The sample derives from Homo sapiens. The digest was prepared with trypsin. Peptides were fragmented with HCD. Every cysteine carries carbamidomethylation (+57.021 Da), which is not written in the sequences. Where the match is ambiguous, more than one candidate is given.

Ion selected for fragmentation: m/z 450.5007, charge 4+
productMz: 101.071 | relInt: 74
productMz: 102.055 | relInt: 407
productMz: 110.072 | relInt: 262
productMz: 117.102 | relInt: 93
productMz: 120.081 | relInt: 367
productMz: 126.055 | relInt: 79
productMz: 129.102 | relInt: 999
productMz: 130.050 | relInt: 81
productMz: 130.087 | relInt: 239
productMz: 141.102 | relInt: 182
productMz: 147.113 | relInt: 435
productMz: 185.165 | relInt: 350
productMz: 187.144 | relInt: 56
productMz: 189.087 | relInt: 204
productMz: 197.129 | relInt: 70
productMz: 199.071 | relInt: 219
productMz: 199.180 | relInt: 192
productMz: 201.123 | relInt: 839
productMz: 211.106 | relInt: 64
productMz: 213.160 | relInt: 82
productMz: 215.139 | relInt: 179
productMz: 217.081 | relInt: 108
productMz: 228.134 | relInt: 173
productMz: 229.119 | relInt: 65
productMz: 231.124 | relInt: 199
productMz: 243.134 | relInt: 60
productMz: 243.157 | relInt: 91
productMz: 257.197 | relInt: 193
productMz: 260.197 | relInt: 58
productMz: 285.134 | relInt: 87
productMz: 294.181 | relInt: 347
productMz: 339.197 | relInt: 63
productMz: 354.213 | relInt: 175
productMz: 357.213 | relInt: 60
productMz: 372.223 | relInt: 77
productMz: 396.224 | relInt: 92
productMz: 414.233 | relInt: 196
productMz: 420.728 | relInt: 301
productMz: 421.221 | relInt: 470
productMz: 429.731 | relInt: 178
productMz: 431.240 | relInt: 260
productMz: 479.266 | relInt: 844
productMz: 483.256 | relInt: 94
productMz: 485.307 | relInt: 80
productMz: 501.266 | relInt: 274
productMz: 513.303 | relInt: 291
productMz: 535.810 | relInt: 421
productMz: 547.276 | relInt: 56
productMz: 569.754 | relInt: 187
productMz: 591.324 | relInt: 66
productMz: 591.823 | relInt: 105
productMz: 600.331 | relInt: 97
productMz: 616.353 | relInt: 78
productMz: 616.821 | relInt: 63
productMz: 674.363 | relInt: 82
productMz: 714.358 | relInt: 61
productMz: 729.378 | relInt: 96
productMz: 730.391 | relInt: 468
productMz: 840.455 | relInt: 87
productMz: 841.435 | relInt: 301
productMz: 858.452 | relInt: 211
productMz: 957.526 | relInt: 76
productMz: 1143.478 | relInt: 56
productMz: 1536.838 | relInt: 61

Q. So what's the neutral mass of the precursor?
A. The calculation (m/z − 1.00728) × 4 returns 1797.974 Da.

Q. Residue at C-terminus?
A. Lysine, K.

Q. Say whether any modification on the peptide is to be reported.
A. No reportable modification.

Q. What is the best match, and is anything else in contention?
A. {"DIKGVSEIVQNGKHFK": "99%"}

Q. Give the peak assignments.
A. {"y1": 147.113, "y2": 294.181, "y3": 431.240, "y5": 616.353, "y6": 730.391, "y7": 858.452, "y7²⁺": 429.731, "y8": 957.526, "y8²⁺": 479.266, "y9²⁺": 535.810, "b2": 229.119, "b3": 357.213, "b4": 414.233, "b5": 513.303, "b6": 600.331, "b7": 729.378, "y1-H2O": 129.102, "y1-NH3": 130.087, "y7-NH3": 841.435, "y7-NH3²⁺": 421.221, "y10-H2O²⁺": 591.324, "y10-NH3²⁺": 591.823, "b2-H2O": 211.106, "b3-H2O": 339.197, "b4-H2O": 396.224, "a2": 201.123, "a5": 485.307, "int. IV-CO": 185.165, "int. SE-CO": 189.087, "int. SE-H2O": 199.071, "int. IV": 213.160, "int. EI-CO": 215.139, "int. SE": 217.081, "int. VQ": 228.134, "int. EI": 243.134, "int. HF": 285.134, "int. KGVS": 372.223, "imm Q": 101.071, "imm E": 102.055, "imm H": 110.072, "imm F": 120.081}

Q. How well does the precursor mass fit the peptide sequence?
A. Computed m/z 450.5007, giving 0.0 ppm error.

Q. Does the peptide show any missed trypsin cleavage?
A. 2, C-terminal to K3 and K13.